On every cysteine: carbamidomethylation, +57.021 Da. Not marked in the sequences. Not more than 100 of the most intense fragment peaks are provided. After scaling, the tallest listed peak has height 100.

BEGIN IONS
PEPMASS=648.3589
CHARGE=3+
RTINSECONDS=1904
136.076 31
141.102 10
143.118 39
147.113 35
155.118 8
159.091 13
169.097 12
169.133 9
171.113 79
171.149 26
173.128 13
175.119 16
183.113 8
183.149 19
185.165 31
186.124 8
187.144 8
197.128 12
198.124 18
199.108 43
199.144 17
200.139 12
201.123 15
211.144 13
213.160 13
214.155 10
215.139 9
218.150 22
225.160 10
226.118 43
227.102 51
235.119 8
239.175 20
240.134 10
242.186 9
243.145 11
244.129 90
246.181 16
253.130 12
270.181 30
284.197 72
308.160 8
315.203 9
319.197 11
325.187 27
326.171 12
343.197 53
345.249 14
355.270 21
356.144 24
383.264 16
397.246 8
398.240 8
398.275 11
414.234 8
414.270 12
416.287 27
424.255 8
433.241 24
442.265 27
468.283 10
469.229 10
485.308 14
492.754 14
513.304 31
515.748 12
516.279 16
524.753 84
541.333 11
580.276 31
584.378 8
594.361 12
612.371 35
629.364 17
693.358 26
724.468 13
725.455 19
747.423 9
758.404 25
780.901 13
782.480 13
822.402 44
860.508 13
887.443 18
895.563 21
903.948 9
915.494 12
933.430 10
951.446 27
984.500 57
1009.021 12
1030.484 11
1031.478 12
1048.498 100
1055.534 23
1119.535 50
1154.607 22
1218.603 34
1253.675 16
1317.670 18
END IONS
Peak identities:
y1 +K	147.11
y2 +A	218.15
y3 +T	319.20
y4 +N	433.24
y5 +M(ox)	580.28
y6 +L	693.36
y7 +E	822.40
y8 +E	951.45
y9 +P	1048.50
y9++	524.75
y10 +A	1119.54
y11 +V	1218.60
y12 +V	1317.67
y14++ +N(deam)K	780.90
y17++ +GLV	915.49
b2 +IG	171.11
b3 +L	284.20
b4 +V	383.26
b7 +N(deam)KV	725.46
b9 +VA	895.56
y2-H2O	200.14
y2-NH3	201.12
y5-CH4SO	516.28
y6-CH4SO	629.36
y7-CH4SO	758.40
y8-CH4SO	887.44
y8-H2O	933.43
y9-CH4SO	984.50
y9-H2O	1030.48
y9-NH3	1031.48
y9-CH4SO++	492.75
y9-H2O++	515.75
y10-CH4SO	1055.53
y11-CH4SO	1154.61
y12-CH4SO	1253.68
a2	143.12
a4	355.27
internal GLV	270.18
internal VN(deam)K	343.20
internal PEE	356.14
internal KVVA	398.28
internal VN(deam)KV	442.27
internal PEEL	469.23
Sequence: IGLVN(deam)KVVAPEELM(ox)NTAK (prob. 0.90)
Formula: C85H147N21O28S | Theoretical neutral mass: 1942.0445 Da | Explained intensity: 56% | Bond coverage: 16 of 17 | Source protein: short-chain-enoyl-CoA hydratase (crt, C7G753) | Location: 183-200 | Measured neutral mass: 1942.055 Da

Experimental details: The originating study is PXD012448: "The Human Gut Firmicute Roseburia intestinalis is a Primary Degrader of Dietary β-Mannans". The sample is from Roseburia intestinalis L1-82. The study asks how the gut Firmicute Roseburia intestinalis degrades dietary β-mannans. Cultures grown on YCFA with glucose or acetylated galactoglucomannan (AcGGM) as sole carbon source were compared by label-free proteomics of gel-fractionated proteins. Sample details: strain: L1-82; genome: PRJNA30005; medium: YCFA with 0.5% glucose; time: mid-exponential phase. Digested with trypsin. Instrument = Q Exactive; fragmentation = HCD.